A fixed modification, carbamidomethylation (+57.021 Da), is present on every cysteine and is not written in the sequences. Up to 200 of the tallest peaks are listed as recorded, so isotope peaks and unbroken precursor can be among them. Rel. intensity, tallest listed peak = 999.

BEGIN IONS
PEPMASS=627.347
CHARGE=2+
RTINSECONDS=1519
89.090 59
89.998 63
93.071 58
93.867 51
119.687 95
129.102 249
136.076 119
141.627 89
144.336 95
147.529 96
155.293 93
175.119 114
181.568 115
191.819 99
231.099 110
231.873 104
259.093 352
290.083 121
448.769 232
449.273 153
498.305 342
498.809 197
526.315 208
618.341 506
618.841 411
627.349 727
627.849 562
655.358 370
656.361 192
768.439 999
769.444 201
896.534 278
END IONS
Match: EEVKLETHIR
Confidence in the match: high, 99%
Other contenders: none
Modified residues: none; Elemental formula: C54H92N16O18; Matched intensity: 80%; Bond coverage: 6 of 9; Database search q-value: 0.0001; Species: Homo sapiens; Observed mass: 1252.679 Da; Order taken from the database: T7-I9
Explained peaks:
175.12 y1
231.10 a2
259.09 b2
448.77 y7++
449.27 y7++ isotope
498.31 y8++
498.81 y8++ isotope
526.32 y4
618.34 parent-H2O++
618.84 parent-H2O++ isotope
627.35 parent++
627.85 parent++ isotope
655.36 y5
656.36 y5 isotope
768.44 y6
769.44 y6 isotope
896.53 y7

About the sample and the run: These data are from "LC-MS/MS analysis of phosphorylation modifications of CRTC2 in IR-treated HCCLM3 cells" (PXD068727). Sample: Homo sapiens. CRTC2 pull-down with Dynabeads from irradiated cells; reduction, alkylation, overnight trypsin digestion; EASY-nLC 1200 C18 nano-LC, 130 min gradient; Orbitrap Eclipse, data-dependent acquisition, MS1 60,000 and MS2 15,000 resolution. Recorded for this sample: strain: HCCLM3; material: cells; treatment: ionizing irradiation; extract: CRTC2 pull-down, tryptic digest. Cleavage enzyme: trypsin. Data were collected with HCD fragmentation on Orbitrap Eclipse.